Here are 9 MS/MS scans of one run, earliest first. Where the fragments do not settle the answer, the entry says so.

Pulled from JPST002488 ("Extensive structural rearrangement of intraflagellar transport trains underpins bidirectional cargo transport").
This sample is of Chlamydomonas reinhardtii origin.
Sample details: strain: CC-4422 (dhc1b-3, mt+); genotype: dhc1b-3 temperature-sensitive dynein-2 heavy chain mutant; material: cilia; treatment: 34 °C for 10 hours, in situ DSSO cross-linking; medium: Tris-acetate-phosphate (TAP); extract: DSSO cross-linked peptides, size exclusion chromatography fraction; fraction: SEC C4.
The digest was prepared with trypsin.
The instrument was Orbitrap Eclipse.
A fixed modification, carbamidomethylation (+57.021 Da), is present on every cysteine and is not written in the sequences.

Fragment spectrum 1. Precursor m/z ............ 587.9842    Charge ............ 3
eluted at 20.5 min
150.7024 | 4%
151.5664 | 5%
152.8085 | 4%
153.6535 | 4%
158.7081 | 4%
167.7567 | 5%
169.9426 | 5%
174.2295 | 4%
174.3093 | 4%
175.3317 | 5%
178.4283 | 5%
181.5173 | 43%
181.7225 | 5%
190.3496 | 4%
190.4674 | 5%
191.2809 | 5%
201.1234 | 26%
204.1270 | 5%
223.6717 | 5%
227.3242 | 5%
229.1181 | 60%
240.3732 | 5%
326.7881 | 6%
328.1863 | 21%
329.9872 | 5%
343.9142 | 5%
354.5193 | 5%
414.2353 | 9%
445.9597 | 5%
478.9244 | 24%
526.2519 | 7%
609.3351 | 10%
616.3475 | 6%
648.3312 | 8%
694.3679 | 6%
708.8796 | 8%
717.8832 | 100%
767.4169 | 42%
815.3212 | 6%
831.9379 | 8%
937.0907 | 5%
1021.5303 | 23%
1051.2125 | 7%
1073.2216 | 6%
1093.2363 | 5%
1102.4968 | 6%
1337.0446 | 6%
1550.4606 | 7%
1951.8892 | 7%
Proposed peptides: {"VEVPSTKPSEVPHVEK": "highly likely, 90%"}
Modifications: none | Precursor neutral mass: 1760.931 Da
Fragment annotation: a2 201.1234, b2 229.1181, b3 328.1863, PSTK internal 414.2353, y13^3 478.9244, y5 609.3351, b13^2 694.3679, y13-H2O^2 708.8796, y13^2 717.8832, y14^2 767.4169, y15^2 831.9379, y9 1021.5303

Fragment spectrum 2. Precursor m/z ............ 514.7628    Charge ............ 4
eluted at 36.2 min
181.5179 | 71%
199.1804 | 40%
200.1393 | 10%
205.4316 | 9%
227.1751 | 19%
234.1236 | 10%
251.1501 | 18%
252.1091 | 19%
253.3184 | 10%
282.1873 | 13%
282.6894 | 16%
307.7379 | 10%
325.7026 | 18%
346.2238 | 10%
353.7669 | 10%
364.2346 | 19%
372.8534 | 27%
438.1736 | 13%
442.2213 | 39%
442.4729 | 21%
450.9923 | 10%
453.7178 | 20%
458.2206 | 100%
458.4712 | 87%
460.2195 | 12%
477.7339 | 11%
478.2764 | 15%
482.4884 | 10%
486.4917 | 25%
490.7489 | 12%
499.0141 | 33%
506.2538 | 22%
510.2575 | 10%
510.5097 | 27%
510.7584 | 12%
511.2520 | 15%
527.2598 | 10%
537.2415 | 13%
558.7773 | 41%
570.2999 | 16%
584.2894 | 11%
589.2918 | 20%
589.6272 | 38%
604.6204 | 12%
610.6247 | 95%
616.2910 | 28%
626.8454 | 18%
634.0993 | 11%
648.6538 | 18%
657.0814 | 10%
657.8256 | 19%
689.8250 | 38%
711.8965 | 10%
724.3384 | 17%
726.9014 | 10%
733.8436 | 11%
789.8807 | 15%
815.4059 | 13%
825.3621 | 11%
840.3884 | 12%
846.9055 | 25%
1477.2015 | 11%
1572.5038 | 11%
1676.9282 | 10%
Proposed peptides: {"LLHNLSFDHSLRDDM[Oxidation]VK": "highly likely, 90%"}
Modifications: oxidation on M15 | Precursor neutral mass: 2055.022 Da
Fragment annotation: a2 199.1804, b2 227.1751, b3-H2O 346.2238, b3 364.2346, y9^3 372.8534, y15^4 458.2206, y15^4 iso1 458.4712, y11^3 460.2195, b4 478.2764, y16^4 486.4917, parent-H2O^4 510.2575, parent-NH3^4 510.5097, parent-NH3^4 iso1 510.7584, y9^2 558.7773, y10-CH4SO^2 584.2894, y15^3 610.6247, y10^2 616.2910, y11-CH4SO^2 657.8256, y11^2 689.8250, y12-H2O^2 724.3384, y13^2 789.8807, y14^2 846.9055

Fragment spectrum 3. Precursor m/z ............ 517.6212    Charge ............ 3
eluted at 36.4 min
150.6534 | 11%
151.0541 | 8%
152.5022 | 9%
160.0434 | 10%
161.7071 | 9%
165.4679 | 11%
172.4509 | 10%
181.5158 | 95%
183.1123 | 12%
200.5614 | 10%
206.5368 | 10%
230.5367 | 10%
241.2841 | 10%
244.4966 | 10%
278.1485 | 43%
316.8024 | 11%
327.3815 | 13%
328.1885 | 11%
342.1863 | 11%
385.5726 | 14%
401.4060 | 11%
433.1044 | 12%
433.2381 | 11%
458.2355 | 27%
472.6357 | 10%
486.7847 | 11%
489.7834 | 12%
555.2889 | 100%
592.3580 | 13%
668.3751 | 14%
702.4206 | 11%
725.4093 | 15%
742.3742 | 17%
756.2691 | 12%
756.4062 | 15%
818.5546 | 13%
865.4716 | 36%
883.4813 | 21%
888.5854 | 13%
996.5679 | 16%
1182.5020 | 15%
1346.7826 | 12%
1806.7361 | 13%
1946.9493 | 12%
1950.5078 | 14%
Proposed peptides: {"VRPLGCLSLPPGER": "highly likely, 90%"}
Modifications: only the fixed ones | Precursor neutral mass: 1549.842 Da
Fragment annotation: y5^2 278.1485, b6^2 342.1863, b8-H2O^2 433.2381, y4 458.2355, b9-H2O^2 489.7834, y5 555.2889, y6 668.3751, b8-H2O 865.4716, b8 883.4813, b9 996.5679

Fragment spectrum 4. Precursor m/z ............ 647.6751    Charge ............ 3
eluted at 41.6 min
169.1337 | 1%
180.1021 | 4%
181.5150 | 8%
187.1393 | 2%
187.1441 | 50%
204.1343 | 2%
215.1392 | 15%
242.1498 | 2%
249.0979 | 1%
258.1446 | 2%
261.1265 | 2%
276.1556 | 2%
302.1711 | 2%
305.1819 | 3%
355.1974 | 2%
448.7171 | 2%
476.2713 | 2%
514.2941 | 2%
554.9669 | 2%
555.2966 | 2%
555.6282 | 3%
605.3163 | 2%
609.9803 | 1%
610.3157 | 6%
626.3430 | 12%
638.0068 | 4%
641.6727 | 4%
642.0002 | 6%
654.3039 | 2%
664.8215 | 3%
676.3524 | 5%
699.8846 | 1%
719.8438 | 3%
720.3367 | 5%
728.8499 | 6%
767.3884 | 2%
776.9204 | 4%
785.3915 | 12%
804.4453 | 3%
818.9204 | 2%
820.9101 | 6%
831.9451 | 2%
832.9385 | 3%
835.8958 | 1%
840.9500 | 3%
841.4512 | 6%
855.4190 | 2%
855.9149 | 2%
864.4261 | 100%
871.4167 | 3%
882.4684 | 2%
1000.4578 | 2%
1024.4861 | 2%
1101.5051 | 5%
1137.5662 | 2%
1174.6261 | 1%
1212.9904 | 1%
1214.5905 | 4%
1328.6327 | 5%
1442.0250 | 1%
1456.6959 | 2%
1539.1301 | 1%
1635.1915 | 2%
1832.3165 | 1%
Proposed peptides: {"IM[Oxidation]QHQIEQLKEEITGK": "highly likely, 90%"}
Modifications: oxidation on M2 | Precursor neutral mass: 1940.003 Da
Fragment annotation: y2 204.1343, b2 261.1265, y3 305.1819, b7^2 448.7171, y9-H2O^2 514.2941, y15^3 609.9803, parent-CH4SO^3 626.3430, parent-H2O^3 641.6727, parent-NH3^3 642.0002, b5 654.3039, y6 676.3524, b6 767.3884, y13^2 776.9204, y7 804.4453, b13^2 818.9204, y14-H2O^2 831.9451, y14^2 840.9500, y14^2 iso1 841.4512, b8 1024.4861, b9 1137.5662, y10 1174.6261
Likely interfering peptide: TISAIQNLTEHEESLEK, 3+, precursor 648.00. Ions: b2 215.1392, y2 276.1556, b3 302.1711, y4 476.2713, y5 605.3163, y7 871.4167, y8 1000.4578, y9 1101.5051, y10 1214.5905, y11 1328.6327, y12 1456.6959

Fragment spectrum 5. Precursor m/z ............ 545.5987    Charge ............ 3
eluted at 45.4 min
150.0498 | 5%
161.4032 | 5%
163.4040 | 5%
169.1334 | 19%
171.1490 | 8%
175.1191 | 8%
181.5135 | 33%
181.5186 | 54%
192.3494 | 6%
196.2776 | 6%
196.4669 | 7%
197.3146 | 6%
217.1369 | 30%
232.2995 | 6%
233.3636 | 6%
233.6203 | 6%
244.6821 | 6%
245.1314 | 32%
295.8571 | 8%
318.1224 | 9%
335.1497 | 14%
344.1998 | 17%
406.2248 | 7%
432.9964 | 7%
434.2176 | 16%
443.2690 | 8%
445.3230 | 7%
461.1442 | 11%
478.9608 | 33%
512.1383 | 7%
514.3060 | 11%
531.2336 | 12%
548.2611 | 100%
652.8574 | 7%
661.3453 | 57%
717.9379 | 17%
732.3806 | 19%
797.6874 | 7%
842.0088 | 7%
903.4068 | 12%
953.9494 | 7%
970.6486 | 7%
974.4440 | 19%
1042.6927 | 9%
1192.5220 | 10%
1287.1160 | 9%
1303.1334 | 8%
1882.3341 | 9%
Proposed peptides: {"LMVVACNDAINVCR": "almost certain, 99%"}
Modifications: only the fixed ones | Precursor neutral mass: 1633.774 Da
Fragment annotation: y1 175.1191, a2 217.1369, b2 245.1314, y2-NH3 318.1224, y2 335.1497, b3 344.1998, y3 434.2176, b4 443.2690, ACND internal 461.1442, b5 514.3060, y4-NH3 531.2336, y4 548.2611, y5 661.3453, y6 732.3806, b8 903.4068, b9 974.4440, y10 1192.5220

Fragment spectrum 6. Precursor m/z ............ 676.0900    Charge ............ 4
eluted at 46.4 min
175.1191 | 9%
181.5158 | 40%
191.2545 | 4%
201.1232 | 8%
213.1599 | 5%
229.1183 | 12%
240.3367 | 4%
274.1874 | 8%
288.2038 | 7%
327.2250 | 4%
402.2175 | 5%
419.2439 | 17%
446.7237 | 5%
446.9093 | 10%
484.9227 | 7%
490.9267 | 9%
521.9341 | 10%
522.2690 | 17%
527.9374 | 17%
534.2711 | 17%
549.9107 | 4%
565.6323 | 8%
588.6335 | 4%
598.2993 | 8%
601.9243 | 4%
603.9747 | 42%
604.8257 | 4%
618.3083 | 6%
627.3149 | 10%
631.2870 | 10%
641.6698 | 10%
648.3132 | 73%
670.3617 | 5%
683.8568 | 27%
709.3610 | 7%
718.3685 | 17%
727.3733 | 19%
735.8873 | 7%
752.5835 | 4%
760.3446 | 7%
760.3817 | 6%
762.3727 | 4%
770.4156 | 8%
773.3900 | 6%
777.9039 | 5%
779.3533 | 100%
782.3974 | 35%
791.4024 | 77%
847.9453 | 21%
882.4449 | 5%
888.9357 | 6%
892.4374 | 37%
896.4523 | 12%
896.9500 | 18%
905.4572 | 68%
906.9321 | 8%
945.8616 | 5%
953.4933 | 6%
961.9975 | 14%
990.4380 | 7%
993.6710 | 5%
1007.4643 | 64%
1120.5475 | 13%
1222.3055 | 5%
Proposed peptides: {"QREIKDTHSTGLSQIDIMNDMLR": "almost certain, 99%"}
Modifications: none | Precursor neutral mass: 2700.331 Da
Fragment annotation: y1 175.1191, LS internal 201.1232, ID internal 229.1183, y2 288.2038, y3-NH3 402.2175, y3 419.2439, y7^2 446.7237, b14^3 527.9374, y4 534.2711, b15^3 565.6323, b16^3 603.9747, b11-H2O^2 618.3083, b11^2 627.3149, y5-NH3 631.2870, b17^3 641.6698, y5 648.3132, b12^2 683.8568, b13-H2O^2 718.3685, b13^2 727.3733, b6 770.4156, y6 779.3533, b14-H2O^2 782.3974, b14^2 791.4024, b15^2 847.9453, y7 892.4374, b16-H2O^2 896.4523, b16-NH3^2 896.9500, b16^2 905.4572, y16-H2O^2 906.9321, b17-NH3^2 953.4933, b17^2 961.9975, y8-NH3 990.4380, y8 1007.4643, y9 1120.5475

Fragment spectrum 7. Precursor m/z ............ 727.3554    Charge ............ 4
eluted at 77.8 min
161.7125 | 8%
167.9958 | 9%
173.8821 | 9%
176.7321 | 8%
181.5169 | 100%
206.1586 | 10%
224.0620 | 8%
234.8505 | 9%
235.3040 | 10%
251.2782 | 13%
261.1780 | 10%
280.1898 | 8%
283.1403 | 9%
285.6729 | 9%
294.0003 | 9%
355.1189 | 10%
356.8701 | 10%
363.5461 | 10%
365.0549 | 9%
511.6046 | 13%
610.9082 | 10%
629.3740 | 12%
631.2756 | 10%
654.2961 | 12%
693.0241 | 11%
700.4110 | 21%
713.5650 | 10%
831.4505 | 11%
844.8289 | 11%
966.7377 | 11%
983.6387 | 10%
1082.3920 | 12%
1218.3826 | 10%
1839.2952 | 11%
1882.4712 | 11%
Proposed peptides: {"WHDDFNGFKGGVKDLEVMMANVIQR": "about even, 60%", "another sequence or form": "about even, 40%"}
Precursor neutral mass: 2905.392 Da
Fragment annotation: y5 629.3740, b11^2 631.2756, y6 700.4110, y7 831.4505

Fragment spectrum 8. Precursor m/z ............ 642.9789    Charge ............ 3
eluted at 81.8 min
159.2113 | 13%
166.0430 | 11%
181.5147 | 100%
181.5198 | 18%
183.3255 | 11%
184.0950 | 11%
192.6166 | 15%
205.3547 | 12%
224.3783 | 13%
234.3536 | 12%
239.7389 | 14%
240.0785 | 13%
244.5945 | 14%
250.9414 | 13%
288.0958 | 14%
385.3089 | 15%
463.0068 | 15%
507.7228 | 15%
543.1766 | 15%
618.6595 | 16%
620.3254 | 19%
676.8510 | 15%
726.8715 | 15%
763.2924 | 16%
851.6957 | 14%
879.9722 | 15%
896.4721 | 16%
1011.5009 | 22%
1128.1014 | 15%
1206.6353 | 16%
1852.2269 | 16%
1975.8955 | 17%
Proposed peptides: {"FTNGPNWVDYLTDAVSK": "about even, 60%", "another sequence or form": "about even, 40%"}
Precursor neutral mass: 1925.915 Da
Fragment annotation: y6 620.3254, y8 896.4721, y9 1011.5009

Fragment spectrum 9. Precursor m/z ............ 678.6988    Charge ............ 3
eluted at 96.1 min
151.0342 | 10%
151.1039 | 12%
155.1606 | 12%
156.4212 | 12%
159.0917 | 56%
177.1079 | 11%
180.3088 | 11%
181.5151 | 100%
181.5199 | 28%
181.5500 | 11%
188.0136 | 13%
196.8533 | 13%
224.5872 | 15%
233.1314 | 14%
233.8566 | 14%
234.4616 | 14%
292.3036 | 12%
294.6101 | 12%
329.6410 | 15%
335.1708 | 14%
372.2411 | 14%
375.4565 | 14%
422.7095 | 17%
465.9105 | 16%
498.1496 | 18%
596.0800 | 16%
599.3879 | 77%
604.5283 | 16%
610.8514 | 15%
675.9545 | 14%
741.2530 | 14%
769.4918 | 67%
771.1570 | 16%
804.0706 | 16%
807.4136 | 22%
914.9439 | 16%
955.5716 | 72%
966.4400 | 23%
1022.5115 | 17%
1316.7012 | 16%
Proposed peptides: {"M[Oxidation]IIYENWLWGLPLLTR": "highly likely, 90%"}
Modifications: oxidation on M1 | Precursor neutral mass: 2033.075 Da
Fragment annotation: imm(W) 159.0917, a2 233.1314, y5 599.3879, y7 769.4918, y8 955.5716, b7 966.4400